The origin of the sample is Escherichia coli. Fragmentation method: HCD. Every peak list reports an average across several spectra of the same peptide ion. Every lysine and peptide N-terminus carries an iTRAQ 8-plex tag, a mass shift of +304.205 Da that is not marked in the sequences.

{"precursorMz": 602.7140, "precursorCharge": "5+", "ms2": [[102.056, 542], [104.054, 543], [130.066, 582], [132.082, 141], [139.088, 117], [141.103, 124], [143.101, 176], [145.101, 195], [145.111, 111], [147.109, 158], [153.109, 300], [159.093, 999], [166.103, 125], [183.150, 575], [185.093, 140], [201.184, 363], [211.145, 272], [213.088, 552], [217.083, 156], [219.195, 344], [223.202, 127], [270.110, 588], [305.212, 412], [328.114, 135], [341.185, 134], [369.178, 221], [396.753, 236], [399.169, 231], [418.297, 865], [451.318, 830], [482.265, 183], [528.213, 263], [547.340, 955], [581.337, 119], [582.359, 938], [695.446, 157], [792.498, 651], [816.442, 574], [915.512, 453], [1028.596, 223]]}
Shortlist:
* IEPGDVLVTDMTDPDWEPIMK (confidence 0.90)
Source protein: Phosphoenolpyruvate synthase (ppsA, P23538)
Protein positions: 386-406
Order not fixed by the main ion series: P3-D5, V8-E17
Peak assignments: 159.093 (imm W) | 547.340 (b2+) | 582.359 (y2+) | 418.297 (b1+) | 451.318 (y1+) | 792.498 (y4+) | 270.110 (internal-PGD) | 183.150 (internal-PI-CO) | 816.442 (b5+) | 213.088 (internal-DP) | 104.054 (imm M) | 102.056 (imm E) | 915.512 (b6+) | 305.212 (intact tag) | 211.145 (internal-PI) | 528.213 (internal-PDWE) | 396.753 (y4++) | 399.169 (internal-PDW) | 1028.596 (b7+) | 369.178 (internal-PGDV) | 482.265 (internal-PGDVL) | 695.446 (y3+) | 217.083 (internal-TD) | 185.093 (internal-DP-CO) | 328.114 (internal-DPD) | 581.337 (internal-PGDVLV)